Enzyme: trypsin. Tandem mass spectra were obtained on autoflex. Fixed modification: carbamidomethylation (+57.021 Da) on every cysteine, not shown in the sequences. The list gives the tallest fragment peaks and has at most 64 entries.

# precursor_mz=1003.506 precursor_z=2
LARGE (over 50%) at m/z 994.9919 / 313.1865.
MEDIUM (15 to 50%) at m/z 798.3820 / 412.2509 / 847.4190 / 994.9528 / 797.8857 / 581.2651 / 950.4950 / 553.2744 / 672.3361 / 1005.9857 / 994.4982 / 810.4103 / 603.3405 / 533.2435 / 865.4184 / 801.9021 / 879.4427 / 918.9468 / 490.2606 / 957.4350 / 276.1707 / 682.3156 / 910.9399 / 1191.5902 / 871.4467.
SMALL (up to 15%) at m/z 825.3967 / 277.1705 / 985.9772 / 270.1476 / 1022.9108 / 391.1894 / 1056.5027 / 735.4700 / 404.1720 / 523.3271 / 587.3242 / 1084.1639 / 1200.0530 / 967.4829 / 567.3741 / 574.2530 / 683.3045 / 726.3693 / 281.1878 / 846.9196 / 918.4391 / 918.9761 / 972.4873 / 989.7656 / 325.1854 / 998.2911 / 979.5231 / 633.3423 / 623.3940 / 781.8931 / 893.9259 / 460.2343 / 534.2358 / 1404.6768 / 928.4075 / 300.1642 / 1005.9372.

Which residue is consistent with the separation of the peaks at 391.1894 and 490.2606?
The gap comes to 99.0712. The residue that fits is valine (V), residue mass 99.0684.

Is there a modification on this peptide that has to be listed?
Negative.

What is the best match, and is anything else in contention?
GLSEGHTFQVAEFIVDTR 0.99

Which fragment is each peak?
276.1707 y2+ | 391.1894 y3+ | 490.2606 y4+ | 581.2651 b6+ | 603.3405 y5+ | 682.3156 b7+ | 781.8931 y13++ | 801.9021 y14-NH3++ | 810.4103 y14++ | 879.4427 y7+ | 918.4391 y16++ | 918.9468 y16++ M+1 | 950.4950 y8+ | 957.4350 b9+ | 994.4982 prec-H2O++ | 994.9919 prec-NH3++ | 1056.5027 b10+